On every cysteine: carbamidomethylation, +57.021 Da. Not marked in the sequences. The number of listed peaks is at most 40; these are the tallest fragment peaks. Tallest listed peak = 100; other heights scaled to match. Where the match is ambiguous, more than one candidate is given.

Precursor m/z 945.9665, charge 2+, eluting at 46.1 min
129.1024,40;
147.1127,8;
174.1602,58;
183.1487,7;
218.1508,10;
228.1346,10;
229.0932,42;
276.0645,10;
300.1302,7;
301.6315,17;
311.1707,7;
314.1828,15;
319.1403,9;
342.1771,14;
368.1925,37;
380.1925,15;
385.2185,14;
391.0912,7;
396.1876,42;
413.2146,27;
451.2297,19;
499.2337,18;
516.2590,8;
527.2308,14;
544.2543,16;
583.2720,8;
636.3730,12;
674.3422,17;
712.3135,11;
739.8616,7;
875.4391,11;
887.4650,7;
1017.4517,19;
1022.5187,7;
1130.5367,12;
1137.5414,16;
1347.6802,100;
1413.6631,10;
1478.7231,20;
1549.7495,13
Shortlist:
  GGNLAMPIDEQEYAALAK 99%
PTMs: none; Calculated mass: 1889.9193 Da; Explained intensity: 64%; Bonds covered: 9 of 17; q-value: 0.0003; Observed mass: 1889.918 Da; Order taken from the database: G1-N3, P7-I8, E10-E12, Y13-L16
Annotation: y1-H2O (129.10), y1 (147.11), y2 (218.15), internal-NL (228.13), b3 (229.09), a4 (314.18), b4 (342.18), a5 (385.22), b5-NH3 (396.19), b5 (413.21), a6 (516.26), b6-NH3 (527.23), b6 (544.25), internal-PIDEQ (583.27), y6 (636.37), y12²⁺ (674.34), internal-PIDEQE (712.31), y13²⁺ (739.86), y9 (1022.52), y10 (1137.54), y12 (1347.68), y13 (1478.72), y14 (1549.75)

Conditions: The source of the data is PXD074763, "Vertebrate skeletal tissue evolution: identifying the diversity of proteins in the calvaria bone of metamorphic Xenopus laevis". Sample source (organism): Xenopus laevis. Sample conditions: material: calvaria bone (frontoparietal); time: stage NF60 (metamorphic tadpole). Proteins were cut into peptides with trypsin. Instrument used: Q Exactive HF-X. Fragmentation used: HCD.